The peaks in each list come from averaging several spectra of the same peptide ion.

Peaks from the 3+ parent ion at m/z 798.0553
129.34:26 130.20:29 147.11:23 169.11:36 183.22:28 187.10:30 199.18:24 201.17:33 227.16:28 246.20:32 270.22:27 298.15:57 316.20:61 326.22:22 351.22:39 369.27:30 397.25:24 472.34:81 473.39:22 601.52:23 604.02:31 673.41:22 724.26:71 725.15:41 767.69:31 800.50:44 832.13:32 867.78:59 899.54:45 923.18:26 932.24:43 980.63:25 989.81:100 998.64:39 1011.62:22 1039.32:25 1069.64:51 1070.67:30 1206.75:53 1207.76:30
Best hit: EGEVDEAEVEVHAVVAQEPEVK [99%]
Formula: C102H162N26O40 | Theoretical neutral mass: 2391.1442 Da | Backbone bonds with an ion: 16 of 21 | Stretches of unproven order: E1-G2, V9-V11, A16-Q17, P19-E20
Ions assigned:
y1-NH3: 130.20
y1: 147.11
b2-H2O: 169.11
b2: 187.10
y2: 246.20
b3-H2O: 298.15
b3: 316.20
b4-H2O: 397.25
y4: 472.34
y4 M+1: 473.39
y5: 601.52
y11^2+: 604.02
y14^2+: 767.69
y7: 800.50
y15^2+: 832.13
y16^2+: 867.78
y8: 899.54
y17-H2O^2+: 923.18
y17^2+: 932.24
y9-H2O or y18-H2O^2+: 980.63
y18^2+: 989.81
y9: 998.64
y19^2+: 1039.32
y10: 1069.64
y10 M+1: 1070.67
y11: 1206.75
y11 M+1: 1207.76

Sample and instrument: This sample is of Zea mays origin. The fragmentation method was HCD. Fragments were measured at unit resolution, so match them within 0.5 m/z.